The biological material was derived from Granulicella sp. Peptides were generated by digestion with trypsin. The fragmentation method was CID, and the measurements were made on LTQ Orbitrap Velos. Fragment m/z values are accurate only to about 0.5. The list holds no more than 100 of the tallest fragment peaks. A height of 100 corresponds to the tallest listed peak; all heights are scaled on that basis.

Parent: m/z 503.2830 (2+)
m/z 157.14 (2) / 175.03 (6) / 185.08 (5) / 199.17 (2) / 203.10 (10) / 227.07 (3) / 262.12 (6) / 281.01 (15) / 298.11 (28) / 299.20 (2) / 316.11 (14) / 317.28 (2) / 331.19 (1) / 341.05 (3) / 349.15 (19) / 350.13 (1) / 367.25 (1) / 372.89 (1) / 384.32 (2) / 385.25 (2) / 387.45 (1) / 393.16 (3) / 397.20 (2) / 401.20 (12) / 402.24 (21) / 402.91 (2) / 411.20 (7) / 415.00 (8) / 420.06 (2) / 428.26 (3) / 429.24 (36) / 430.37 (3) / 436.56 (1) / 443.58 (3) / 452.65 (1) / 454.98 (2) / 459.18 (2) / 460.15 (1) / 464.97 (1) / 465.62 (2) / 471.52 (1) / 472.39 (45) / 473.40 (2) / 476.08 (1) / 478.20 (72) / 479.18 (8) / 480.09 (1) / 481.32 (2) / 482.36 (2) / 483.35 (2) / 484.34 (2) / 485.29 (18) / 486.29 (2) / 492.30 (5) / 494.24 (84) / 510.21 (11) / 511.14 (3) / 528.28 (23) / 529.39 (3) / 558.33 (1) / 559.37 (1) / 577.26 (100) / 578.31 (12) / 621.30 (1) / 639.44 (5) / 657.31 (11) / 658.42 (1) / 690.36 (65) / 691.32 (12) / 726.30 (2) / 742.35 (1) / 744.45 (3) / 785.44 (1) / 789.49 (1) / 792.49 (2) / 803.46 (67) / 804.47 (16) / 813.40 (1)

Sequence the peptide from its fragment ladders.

The precursor is at m/z 503.2830, its charge is 2+, and its neutral mass is 1004.551 Da.

y series, read from the C-terminus, beginning at water plus a proton (19.018):
y2 262.12: +243.10 = possibly D + K/Q, or E + N, or G + W, or R + S (order not shown)
y3 349.15: +87.03 = S
y4 478.20: +129.05 = E
y5 577.26: +99.06 = V
y6 690.36: +113.10 = L/I
y7 803.46: +113.10 = L/I
Going from the last y ion to the whole peptide (MH+): 202.10 = possibly A + M, or C + V, or D + S, or T + T (order not shown)

b series | from N-terminus | start H+ (1.007):
b2 203.10: +202.09 = possibly A + M, or C + V, or D + S, or T + T (order not shown)
b3 316.11: +113.01 = L/I
b4 429.24: +113.13 = L/I
b5 528.28: +99.04 = V
b6 657.31: +129.03 = E
b7 744.45: +87.14 = S
Final b -> MH+ less water: 243.10 = possibly D + K/Q, or E + N, or G + W, or R + S (order not shown)

What the steps support is <202.09>LLVES<243.10>; they leave the rest open. L is written for L/I.

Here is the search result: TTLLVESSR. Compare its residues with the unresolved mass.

202.09: TT, 202.095 by calculation
243.10: SR, 243.133 by calculation
Total: 1004.550 Da calculated, 1004.551 Da from the precursor.

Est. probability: 0.99
Labelled peaks: y1-H2O (157.14) | b2-H2O (185.08) | b2 (203.10) | y2 (262.12) | b3-H2O (298.11) | b3 (316.11) | y3 (349.15) | y3 isotope (350.13) | a4 (401.20) | y7²⁺ (402.24) | b4-H2O (411.20) | b4 (429.24) | b4 isotope (430.37) | y4 (478.20) | y4 isotope (479.18) | prec-H2O²⁺ (494.24) | b5-H2O (510.21) | b5-H2O isotope (511.14) | b5 (528.28) | b5 isotope (529.39) | y5 (577.26) | y5 isotope (578.31) | b6-H2O (639.44) | b6 (657.31) | b6 isotope (658.42) | y6 (690.36) | y6 isotope (691.32) | b7 (744.45) | y7 (803.46) | y7 isotope (804.47)